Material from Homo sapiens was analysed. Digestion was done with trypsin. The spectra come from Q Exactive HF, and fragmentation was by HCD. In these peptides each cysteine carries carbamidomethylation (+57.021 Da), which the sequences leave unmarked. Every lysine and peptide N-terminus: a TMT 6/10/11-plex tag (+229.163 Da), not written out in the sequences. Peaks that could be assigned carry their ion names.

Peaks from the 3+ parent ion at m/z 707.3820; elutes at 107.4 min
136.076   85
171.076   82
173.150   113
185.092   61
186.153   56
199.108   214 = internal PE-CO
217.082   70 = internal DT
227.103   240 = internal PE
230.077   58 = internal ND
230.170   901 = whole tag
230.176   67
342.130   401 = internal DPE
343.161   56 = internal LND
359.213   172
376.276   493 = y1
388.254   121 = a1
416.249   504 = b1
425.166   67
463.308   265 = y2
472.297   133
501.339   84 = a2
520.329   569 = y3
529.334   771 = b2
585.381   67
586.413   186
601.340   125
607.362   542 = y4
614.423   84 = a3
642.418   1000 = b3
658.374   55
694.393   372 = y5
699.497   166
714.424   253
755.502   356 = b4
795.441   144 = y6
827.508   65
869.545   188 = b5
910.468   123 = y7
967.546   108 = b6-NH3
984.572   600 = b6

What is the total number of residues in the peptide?
15 residues in total.

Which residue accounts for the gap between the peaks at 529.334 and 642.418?
Taking the difference yields 113.084, in agreement with leucine or isoleucine (L/I), residue mass 113.084.

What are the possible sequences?
- WLLLNDPEDTSSGSK, 0.99